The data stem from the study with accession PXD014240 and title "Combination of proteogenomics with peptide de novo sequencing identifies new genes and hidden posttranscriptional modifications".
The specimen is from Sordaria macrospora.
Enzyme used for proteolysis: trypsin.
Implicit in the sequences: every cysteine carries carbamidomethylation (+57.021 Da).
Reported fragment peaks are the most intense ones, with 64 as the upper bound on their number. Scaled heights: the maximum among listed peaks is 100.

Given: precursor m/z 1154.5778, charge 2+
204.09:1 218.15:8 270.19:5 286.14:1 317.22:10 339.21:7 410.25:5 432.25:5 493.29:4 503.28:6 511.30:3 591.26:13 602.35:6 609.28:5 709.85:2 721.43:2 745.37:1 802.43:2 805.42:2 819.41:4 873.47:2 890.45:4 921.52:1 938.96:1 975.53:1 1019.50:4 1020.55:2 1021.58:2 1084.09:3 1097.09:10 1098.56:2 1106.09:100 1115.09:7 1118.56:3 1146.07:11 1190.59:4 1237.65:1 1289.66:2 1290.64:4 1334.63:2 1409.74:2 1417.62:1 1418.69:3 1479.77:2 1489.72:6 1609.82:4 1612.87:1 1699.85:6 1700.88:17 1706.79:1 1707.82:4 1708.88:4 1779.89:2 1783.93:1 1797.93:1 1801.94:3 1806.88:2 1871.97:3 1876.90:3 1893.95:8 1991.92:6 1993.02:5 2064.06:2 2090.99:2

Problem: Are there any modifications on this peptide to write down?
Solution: Yes, the peptide is modified: phosphorylation on S3.

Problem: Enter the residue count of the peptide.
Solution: Number of residues: 22.

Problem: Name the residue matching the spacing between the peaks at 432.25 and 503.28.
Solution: Delta = 71.03; match: alanine (A) (residue mass 71.04).

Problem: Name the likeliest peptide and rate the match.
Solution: RLS(ph)ATPIAEVSETAAEVADVAK, probability 98%

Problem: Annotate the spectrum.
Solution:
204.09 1 ?
218.15 8 y(2)
270.19 5 b(2)
286.14 1 internal VAD
317.22 10 y(3)
339.21 7 b(3)-H3PO4
410.25 5 b(4)-H3PO4
432.25 5 y(4)
493.29 4 ?
503.28 6 y(5)
511.30 3 b(5)-H3PO4
591.26 13 b(5)-H2O
602.35 6 y(6)
609.28 5 b(5)
709.85 2 y(14)²⁺
721.43 2 b(7)-H3PO4
745.37 1 y(15)²⁺
802.43 2 y(8)
805.42 2 ?
819.41 4 b(7)
873.47 2 y(9)
890.45 4 b(8)
921.52 1 b(9)-H3PO4
938.96 1 b(18)²⁺
975.53 1 ?
1019.50 4 b(9)
1020.55 2 ?
1021.58 2 ?
1084.09 3 ?
1097.09 10 ?
1098.56 2 ?
1106.09 100 ?
1115.09 7 ?
1118.56 3 b(10)
1146.07 11 p-NH3²⁺
1190.59 4 y(12)
1237.65 1 ?
1289.66 2 y(13)
1290.64 4 ?
1334.63 2 b(12)
1409.74 2 ?
1417.62 1 ?
1418.69 3 y(14)
1479.77 2 b(15)-H3PO4
1489.72 6 y(15)
1609.82 4 ?
1612.87 1 ?
1699.85 6 y(17)
1700.88 17 ?
1706.79 1 b(16)
1707.82 4 ?
1708.88 4 ?
1779.89 2 ?
1783.93 1 y(18)-NH3
1797.93 1 ?
1801.94 3 ?
1806.88 2 ?
1871.97 3 y(19)
1876.90 3 b(18)
1893.95 8 b(19)-H3PO4
1991.92 6 b(19)
1993.02 5 b(20)-H3PO4
2064.06 2 b(21)-H3PO4
2090.99 2 b(20)

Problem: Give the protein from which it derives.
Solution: AMP-activated protein kinase glycogen-binding domain-containing protein (SMACR_07073, A0A8S8ZLW7), residues 955 to 976.

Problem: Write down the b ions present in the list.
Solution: b2, b5, b7, b8, b9, b10, b12, b16, b18, b19 and b20.